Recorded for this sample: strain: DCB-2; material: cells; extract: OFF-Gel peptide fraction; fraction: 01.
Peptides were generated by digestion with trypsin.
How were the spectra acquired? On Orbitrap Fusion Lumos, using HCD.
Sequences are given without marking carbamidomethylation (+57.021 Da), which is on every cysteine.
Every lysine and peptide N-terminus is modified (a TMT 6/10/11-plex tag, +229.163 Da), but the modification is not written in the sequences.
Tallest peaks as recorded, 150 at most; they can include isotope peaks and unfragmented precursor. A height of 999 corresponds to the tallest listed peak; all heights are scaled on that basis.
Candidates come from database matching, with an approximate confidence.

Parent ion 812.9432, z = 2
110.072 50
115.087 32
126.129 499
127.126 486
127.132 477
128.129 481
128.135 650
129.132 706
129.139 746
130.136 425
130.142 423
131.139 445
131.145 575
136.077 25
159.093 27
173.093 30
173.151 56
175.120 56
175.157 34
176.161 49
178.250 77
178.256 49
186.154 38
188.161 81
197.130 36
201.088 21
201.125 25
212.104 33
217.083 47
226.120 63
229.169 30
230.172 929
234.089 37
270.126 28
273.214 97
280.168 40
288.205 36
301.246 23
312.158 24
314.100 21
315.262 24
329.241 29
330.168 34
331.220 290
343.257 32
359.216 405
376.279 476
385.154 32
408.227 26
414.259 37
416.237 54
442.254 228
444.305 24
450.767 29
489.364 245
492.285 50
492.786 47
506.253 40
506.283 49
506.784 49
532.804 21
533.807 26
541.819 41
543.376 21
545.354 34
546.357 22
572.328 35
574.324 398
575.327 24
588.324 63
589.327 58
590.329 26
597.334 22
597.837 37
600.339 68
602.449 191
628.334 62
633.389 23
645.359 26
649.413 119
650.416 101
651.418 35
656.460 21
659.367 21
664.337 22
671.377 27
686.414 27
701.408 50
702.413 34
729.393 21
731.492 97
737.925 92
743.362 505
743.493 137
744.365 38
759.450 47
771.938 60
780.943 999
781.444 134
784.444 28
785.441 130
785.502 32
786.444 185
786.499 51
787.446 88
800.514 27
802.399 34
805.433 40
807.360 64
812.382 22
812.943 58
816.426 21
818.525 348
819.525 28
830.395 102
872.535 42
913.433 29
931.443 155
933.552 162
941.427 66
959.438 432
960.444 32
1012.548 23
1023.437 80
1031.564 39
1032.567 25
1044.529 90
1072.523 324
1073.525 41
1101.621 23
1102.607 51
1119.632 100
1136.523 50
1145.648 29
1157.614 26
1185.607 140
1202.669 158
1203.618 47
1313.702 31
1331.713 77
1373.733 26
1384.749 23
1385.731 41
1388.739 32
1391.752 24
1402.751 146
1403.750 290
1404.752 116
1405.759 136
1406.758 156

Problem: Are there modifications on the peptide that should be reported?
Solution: Yes, list oxidation on M2.

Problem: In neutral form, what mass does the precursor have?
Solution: Take the m/z, subtract 1.00728, multiply what remains by 2, and you get 1623.872 Da.

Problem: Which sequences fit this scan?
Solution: EM(ox)WDSELLK - 99%

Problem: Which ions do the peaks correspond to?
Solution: 126.129 is tag reporter | 127.126 is tag reporter | 127.132 is tag reporter | 128.129 is tag reporter | 128.135 is tag reporter | 129.132 is tag reporter | 129.139 is tag reporter | 130.136 is tag reporter | 130.142 is tag reporter | 131.139 is tag reporter | 131.145 is tag reporter | 159.093 is Imm-W | 230.172 is intact tag | 312.158 is internal SEL-H2O | 330.168 is internal SEL | 331.220 is a1 | 359.216 is b1 | 376.279 is y1 | 442.254 is b2-CH4SO | 489.364 is y2 | 506.253 is b2 | 602.449 is y3 | 628.334 is b3-CH4SO | 664.337 is a3 | 731.492 is y4 | 743.362 is b4-CH4SO | 744.365 is b4-CH4SO isotope | 780.943 is precursor-CH4SO++ | 781.444 is precursor-CH4SO++ isotope | 800.514 is y5-H2O | 807.360 is b4 | 812.943 is precursor++ | 818.525 is y5 | 819.525 is y5 isotope | 830.395 is b5-CH4SO | 933.552 is y6 | 959.438 is b6-CH4SO | 960.444 is b6-CH4SO isotope | 1023.437 is b6 | 1072.523 is b7-CH4SO | 1073.525 is b7-CH4SO isotope | 1101.621 is y7-H2O | 1102.607 is y7-NH3 | 1119.632 is y7 | 1136.523 is b7 | 1185.607 is b8-CH4SO | 1202.669 is y8-CH4SO

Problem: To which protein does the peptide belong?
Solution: Radical SAM domain protein (Dhaf_4172, B8FTT8), residues 284 to 292.